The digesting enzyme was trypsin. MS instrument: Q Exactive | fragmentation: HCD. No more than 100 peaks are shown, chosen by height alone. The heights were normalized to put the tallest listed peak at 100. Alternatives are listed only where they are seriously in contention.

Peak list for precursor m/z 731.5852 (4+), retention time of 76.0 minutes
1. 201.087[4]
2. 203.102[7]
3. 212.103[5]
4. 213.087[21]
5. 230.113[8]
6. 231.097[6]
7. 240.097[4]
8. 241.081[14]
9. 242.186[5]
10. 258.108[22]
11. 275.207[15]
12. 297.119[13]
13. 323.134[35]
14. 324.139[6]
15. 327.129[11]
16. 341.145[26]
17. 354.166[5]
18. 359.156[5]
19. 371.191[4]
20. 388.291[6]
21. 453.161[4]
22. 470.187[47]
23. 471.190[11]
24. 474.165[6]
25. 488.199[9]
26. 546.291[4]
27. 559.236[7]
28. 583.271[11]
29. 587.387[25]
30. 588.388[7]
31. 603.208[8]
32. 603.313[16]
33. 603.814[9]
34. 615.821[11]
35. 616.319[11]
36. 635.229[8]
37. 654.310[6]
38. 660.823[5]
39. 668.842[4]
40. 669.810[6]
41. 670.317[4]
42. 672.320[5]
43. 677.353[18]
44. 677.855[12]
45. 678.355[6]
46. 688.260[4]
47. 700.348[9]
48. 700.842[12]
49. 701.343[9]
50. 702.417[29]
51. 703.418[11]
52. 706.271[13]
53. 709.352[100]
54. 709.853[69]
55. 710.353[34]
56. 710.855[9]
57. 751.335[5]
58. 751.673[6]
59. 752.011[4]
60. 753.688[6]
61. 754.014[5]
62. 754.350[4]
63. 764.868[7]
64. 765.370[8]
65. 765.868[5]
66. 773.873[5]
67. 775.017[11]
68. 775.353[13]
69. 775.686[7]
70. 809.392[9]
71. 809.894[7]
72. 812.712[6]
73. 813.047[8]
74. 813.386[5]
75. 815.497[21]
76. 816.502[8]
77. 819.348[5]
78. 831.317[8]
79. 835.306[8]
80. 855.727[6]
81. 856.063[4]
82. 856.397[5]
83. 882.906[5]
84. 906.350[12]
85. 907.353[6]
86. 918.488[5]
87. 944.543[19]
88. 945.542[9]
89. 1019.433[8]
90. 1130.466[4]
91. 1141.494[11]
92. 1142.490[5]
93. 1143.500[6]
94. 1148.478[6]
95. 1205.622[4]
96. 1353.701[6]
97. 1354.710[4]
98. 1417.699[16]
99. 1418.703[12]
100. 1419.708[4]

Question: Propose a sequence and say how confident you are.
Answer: ETQELAKDEDM[Oxidation]AEPDNM[Oxidation]EIDAQIKK (high, 99%)

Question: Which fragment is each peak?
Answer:
- 709.352: y12²⁺
- 709.853: y12²⁺ iso1
- 470.187: b4-H2O
- 710.353: y12²⁺ iso2
- 702.417: y6
- 341.145: b3-H2O
- 587.387: y5
- 258.108: int(QE)
- 815.497: y7
- 213.087: b2-H2O
- 944.543: y8
- 677.353: y12-CH4SO²⁺
- 1417.699: y12
- 603.313: y10²⁺
- 275.207: y2
- 775.353: y20³⁺ iso1
- 700.842: y12-NH3²⁺
- 1418.703: y12 iso1
- 677.855: y12-CH4SO²⁺ iso1
- 775.017: y20³⁺
- 583.271: b5-H2O
- 1141.494: b10-H2O
- 471.190: b4-H2O iso1
- 703.418: y6 iso1
- 327.129: int(PDN)
- 945.542: y8 iso1
- 488.199: b4
- 603.814: y10²⁺ iso1
- 701.343: y12-NH3²⁺ iso1
- 710.855: y12²⁺ iso3
- 700.348: y12-H2O²⁺
- 809.392: y14²⁺
- 603.208: int(PDNM[Oxidation]E)
- 816.502: y7 iso1
- 765.370: y13-H2O²⁺ iso1
- 230.113: int(TQ)
- 813.047: y21³⁺ iso1
- 809.894: y14²⁺ iso1
- 203.102: a2
- 775.686: y20³⁺ iso2
- 764.868: y13-H2O²⁺
- 588.388: y5 iso1
- 751.673: y19³⁺ iso1
- 388.291: y3
- 654.310: b6-H2O
- 1353.701: y12-CH4SO
- 678.355: y12-CH4SO²⁺ iso2
- 812.712: y21³⁺
- 1143.500: b10-H2O iso2
- 855.727: y22³⁺
- 474.165: int(PDNM[Oxidation])
- 231.097: b2
- 773.873: y13²⁺
- 813.386: y21³⁺ iso2
- 212.103: int(TQ-H2O)
- 882.906: y15²⁺
- 660.823: y11²⁺
- 765.868: y13-H2O²⁺ iso2
- 751.335: y19³⁺
- 359.156: b3
- 672.320: b6
- 242.186: int(IK)
- 856.397: y22³⁺ iso2
- 1142.490: b10-H2O iso1
- 240.097: int(QE-H2O)
- 856.063: y22³⁺ iso1
- 546.291: y9²⁺
- 1354.710: y12-CH4SO iso1
- 201.087: int(AE)
- 1419.708: y12 iso2
- 371.191: int(QEL)
- 752.011: y19³⁺ iso2
- 1205.622: y10

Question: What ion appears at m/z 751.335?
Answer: m/z 751.335 is labelled y19³⁺, which refers to the last 19 residues (KDEDMAEPDNMEIDAQIKK), charge 3+.

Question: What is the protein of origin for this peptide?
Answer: DEK domain-containing chromatin-associated protein 3 (DEK3, Q9SUA1), residues 36 to 60; the same sequence is also encoded elsewhere (other genes: 3).

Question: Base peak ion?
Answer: The peak at m/z 709.352 comes from y12²⁺, that is, the last 12 residues (PDNMEIDAQIKK), charge 2+.

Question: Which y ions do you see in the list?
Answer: y2, y3, y5, y6, y7, y8, y9, y10, y11, y12, y13, y14, y15, y19, y20, y21 and y22.